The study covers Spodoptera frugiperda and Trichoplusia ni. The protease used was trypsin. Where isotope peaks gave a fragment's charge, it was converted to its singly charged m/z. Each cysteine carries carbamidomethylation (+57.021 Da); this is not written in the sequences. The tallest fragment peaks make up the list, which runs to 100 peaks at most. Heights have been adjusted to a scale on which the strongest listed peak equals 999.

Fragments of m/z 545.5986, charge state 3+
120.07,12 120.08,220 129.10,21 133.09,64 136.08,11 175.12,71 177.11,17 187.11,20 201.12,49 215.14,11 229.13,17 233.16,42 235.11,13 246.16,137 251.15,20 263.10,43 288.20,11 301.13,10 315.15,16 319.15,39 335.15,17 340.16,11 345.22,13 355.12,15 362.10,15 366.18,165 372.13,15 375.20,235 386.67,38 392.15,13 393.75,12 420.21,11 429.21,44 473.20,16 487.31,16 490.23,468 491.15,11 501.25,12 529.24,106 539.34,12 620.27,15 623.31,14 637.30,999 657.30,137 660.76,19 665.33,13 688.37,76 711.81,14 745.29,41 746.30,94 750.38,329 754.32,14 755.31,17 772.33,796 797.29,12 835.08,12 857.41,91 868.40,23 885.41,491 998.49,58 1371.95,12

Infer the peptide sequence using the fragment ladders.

Charge 3+ and m/z 545.5986 put the neutral mass of the precursor at 1633.774 Da.

y ladder, read from the C-terminal end, beginning with water plus a proton (19.018):
y1 175.12: +156.10 = R
y2 246.16: +71.04 = A
y3 375.20: +129.04 = E
y4 490.23: +115.03 = D
y5 637.30: +147.07 = F
y6 750.38: +113.08 = L/I
Beyond the last y ion, up to the whole peptide (MH+): 884.40 = an open gap

Starting from a proton (1.007), the b series reads from the N-terminus:
b ion 366.18: +365.17 = an open gap
b ion 529.24: +163.06 = Y
b ion 657.30: +128.06 = Q
b ion 772.33: +115.03 = D
b ion 885.41: +113.08 = L/I
b ion 998.49: +113.08 = L/I

Partial sequence: <gap 365.17>YQDLLFDEAR. L is written for L/I.

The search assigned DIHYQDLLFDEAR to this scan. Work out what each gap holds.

The gap of 365.17 is DIH, calculated 365.170.
The peptide's calculated mass is 1633.774 Da.

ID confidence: confident, 99%
Ion assignments: 120.08 immonium F; 136.08 immonium Y; 175.12 y1; 201.12 a2; 235.11 int FD-CO; 246.16 y2; 251.15 int IH; 263.10 int FD; 319.15 y5^2+; 366.18 b3; 375.20 y3; 386.67 b6^2+; 473.20 y4-NH3; 490.23 y4; 529.24 b4; 620.27 y5-NH3; 637.30 y5; 657.30 b5; 750.38 y6; 754.32 b6-H2O; 755.31 b6-NH3; 772.33 b6; 857.41 a7; 885.41 b7; 998.49 b8